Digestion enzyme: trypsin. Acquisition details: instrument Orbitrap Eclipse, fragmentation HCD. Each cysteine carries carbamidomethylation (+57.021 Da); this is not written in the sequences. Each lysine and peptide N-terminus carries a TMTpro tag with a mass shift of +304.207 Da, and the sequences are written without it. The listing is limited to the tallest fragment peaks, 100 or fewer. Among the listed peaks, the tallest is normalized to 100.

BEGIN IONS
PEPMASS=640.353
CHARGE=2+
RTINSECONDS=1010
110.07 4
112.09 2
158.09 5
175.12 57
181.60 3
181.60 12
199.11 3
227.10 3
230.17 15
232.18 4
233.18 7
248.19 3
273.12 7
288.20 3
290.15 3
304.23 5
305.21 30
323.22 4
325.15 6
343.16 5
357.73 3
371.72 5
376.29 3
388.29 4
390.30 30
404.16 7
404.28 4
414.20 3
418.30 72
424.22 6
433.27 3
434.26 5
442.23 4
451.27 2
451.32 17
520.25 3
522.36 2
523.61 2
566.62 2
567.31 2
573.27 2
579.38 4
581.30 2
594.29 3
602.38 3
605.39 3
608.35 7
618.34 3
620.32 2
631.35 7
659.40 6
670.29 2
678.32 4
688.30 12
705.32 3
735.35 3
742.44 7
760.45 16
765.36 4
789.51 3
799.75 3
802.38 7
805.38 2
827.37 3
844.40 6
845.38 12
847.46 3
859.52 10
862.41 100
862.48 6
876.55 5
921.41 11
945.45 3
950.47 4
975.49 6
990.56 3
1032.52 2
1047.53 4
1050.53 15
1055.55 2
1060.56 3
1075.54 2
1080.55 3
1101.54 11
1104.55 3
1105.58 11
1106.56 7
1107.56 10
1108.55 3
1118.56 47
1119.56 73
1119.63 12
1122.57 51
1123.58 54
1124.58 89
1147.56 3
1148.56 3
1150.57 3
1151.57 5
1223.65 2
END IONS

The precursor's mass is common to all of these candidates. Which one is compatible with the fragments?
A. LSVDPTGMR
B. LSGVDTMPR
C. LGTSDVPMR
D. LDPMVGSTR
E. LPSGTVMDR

E (LPSGTVMDR). b and y ions matched in the spectrum: 4 for A, 4 for B, 5 for C, 4 for D and 13 for E.

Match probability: 99%
Fragment assignments: 175.12 (y1); 290.15 (y2); 520.25 (y4); 678.32 (y6); 765.36 (y7); 862.41 (y8); 418.30 (b1); 602.38 (b3); 659.40 (b4); 760.45 (b5); 859.52 (b6); 990.56 (b7); 1105.58 (b8); 158.09 (y1-NH3); 273.12 (y2-NH3); 404.16 (y3-NH3); 844.40 (y8-H2O); 845.38 (y8-NH3); 742.44 (b5-H2O); 390.30 (a1); 631.35 (prec-H2O²⁺); 343.16 (internal PSGT); 442.23 (internal PSGTV); 573.27 (internal PSGTVM); 112.09 (imm. R-NH3); 305.21 (intact tag)